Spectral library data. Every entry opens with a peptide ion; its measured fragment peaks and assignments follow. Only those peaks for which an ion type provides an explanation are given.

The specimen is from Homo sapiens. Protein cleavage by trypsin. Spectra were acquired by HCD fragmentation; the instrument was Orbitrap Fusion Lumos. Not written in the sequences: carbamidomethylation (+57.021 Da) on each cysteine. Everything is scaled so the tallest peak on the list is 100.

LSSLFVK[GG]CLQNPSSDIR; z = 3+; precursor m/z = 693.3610
1. 173.13 27 a2+
2. 175.12 10 y1+
3. 183.11 7 b2-H2O+
4. 201.12 15 b2+
5. 270.14 31 b3-H2O+
6. 288.16 12 b3+
7. 288.20 55 y2+
8. 330.18 6 int. SLF-H2O
9. 337.68 12 y6++
10. 342.21 6 int. VK[GG]
11. 348.19 9 int. SLF
12. 383.23 8 b4-H2O+
13. 387.15 8 int. PSSD
14. 435.22 8 int. SSLF
15. 490.26 6 y4+
16. 577.30 8 y5+
17. 674.35 100 y6+
18. 707.84 7 y11-NH3++
19. 716.36 31 y11++
20. 765.89 11 y12++
21. 788.39 67 y7+
22. 839.42 16 y13++
23. 899.43 7 y8-NH3+
24. 916.45 17 y8+
25. 939.48 7 y15++
26. 1029.54 18 y9+
27. 1189.56 48 y10+
28. 1431.71 11 y11+
Reliability: high

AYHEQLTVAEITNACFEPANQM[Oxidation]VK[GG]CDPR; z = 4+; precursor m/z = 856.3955
1. 201.09 10 int. AE
2. 272.17 100 y2+
3. 547.22 13 y4+
4. 571.78 15 b10++
5. 678.84 10 b12++
6. 723.33 47 y11++
7. 742.35 13 b6+
8. 771.38 20 b14++
9. 778.85 10 y12-H2O++
10. 789.37 11 y5+
11. 825.40 17 b7-H2O+
12. 843.41 15 b7+
13. 861.40 15 y13++
14. 924.46 21 b8-H2O+
15. 941.40 12 y14++
16. 942.46 29 b8+
17. 1013.49 20 b9+
18. 1035.46 13 y7+
19. 1084.48 9 y17++
20. 1084.97 17 y17++ 13C
21. 1142.54 56 b10+
22. 1445.66 44 y11+
Reliability: high

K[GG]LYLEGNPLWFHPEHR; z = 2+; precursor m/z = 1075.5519
1. 175.12 38 y1+
2. 312.18 36 y2+
3. 538.27 79 y4+
4. 675.34 63 y5+
5. 1008.49 40 y7+
6. 1218.61 100 y9+
7. 1389.68 77 y11+
8. 1518.73 46 y12+
Reliability: high